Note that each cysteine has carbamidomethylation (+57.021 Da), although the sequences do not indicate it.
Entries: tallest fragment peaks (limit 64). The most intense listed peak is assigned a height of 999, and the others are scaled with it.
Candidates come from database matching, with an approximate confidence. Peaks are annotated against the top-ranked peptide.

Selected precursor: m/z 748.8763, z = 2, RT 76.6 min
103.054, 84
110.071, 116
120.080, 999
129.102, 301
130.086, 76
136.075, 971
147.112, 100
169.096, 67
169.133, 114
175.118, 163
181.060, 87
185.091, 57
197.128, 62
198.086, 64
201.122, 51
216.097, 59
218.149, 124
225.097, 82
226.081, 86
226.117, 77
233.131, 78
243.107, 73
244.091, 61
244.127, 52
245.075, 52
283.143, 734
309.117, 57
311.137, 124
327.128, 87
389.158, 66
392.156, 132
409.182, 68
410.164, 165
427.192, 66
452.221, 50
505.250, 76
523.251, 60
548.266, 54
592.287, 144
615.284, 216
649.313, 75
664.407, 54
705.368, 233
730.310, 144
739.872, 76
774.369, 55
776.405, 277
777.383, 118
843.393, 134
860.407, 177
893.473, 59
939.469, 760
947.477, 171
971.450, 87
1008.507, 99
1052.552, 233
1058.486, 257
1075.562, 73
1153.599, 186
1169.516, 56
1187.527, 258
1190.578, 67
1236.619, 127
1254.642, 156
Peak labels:
| m/z | ion |
|---|---|
| 136.075 | Imm-Y |
| 175.118 | y1 |
| 225.097 | b2-H2O |
| 226.081 | b2-NH3 |
| 243.107 | b2 |
| 327.128 | b3-NH3 |
| 389.158 | y3-NH3 |
| 427.192 | b4-H2O |
| 505.250 | y4 |
| 592.287 | y5 |
| 705.368 | y6 |
| 739.872 | parent-H2O++ |
| 774.369 | b7-H2O |
| 776.405 | y7 |
| 939.469 | y8 |
| 1052.552 | y9 |
| 1153.599 | y10 |
| 1254.642 | y11 |
Best candidate: QNTTIYALSVCAR
Confidence: 0.99
Other possibilities: none
Modified residues: only the fixed ones
Chemical formula: C63H105N19O21S
Mass error: -4.9 ppm
Bonds covered: 9 of 12
Protein: TROVE2 (MEDL_36959, A0A8S3ST50)
Position in protein: 97-109
Residues whose order the peaks leave open: Q1-N2, V10-A12
Apparently also in the isolation window: FYESQIDYYNR, 2+, precursor 749.34. Ions: b2 311.137, y3 452.221, y4 615.284, y5 730.310, y6 843.393, y7 971.450, y8 1058.486, y9 1187.527

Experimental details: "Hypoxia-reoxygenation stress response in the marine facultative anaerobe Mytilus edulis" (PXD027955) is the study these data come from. organism=Mytilus edulis. Experimental condition: material: digestive gland mitochondria; extract: phosphoprotein enrichment; treatment: hypoxia-reoxygenation (10 min anoxia, 15 min reoxygenation). Peptides were generated by digestion with trypsin. Which instrument? Q Exactive.